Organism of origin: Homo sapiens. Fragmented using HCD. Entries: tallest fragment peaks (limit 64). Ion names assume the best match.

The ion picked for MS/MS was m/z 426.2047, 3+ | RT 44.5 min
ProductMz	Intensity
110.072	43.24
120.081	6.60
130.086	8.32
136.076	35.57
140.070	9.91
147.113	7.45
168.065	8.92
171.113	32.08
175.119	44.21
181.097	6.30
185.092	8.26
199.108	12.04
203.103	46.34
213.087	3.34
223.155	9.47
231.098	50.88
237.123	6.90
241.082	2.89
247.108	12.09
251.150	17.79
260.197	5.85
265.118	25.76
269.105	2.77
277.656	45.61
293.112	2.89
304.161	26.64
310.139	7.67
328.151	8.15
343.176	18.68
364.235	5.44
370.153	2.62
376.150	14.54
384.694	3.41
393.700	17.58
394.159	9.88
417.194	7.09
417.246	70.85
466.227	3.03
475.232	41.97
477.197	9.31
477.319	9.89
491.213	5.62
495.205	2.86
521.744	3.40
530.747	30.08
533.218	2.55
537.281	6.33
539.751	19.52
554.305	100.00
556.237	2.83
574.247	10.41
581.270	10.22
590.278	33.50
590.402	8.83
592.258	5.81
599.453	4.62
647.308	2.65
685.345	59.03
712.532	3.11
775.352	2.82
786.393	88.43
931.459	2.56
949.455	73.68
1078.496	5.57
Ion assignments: imm. H = 110.072, imm. Y = 136.076, a2 = 171.113, y1 = 175.119, b2-H2O = 181.097, b2 = 199.108, int TE-CO = 203.103, int TE-H2O = 213.087, int HI-CO = 223.155, int TE = 231.098, int YT-CO = 237.123, int YT-H2O = 247.108, int HI = 251.150, int YT = 265.118, int MH = 269.105, y4^2 = 277.656, int EY = 293.112, y2 = 304.161, b3-H2O = 310.139, b3 = 328.151, y5^2 = 343.176, int TMH = 370.153, int TEY-H2O = 376.150, y6-H2O^2 = 384.694, y6^2 = 393.700, int TEY = 394.159, y3 = 417.246, y7-H2O^2 = 466.227, y7^2 = 475.232, b4 = 491.213, int TEYT = 495.205, y8-H2O^2 = 530.747, int YTMH = 533.218, y4-NH3 = 537.281, y8^2 = 539.751, y4 = 554.305, b5-H2O = 574.247, y9-H2O^2 = 581.270, y9^2 = 590.278, b5 = 592.258, y5 = 685.345, y6 = 786.393, y7 = 949.455, y8 = 1078.496
Putative peptide: PTEYTMHIER, 0.99
Formula: C55H85N15O18S
From protein: Thyrotropin subunit beta (TSHB, P01222)
Organism: Homo sapiens
Observed mass: 1275.592 Da
Order not shown by the fragments: none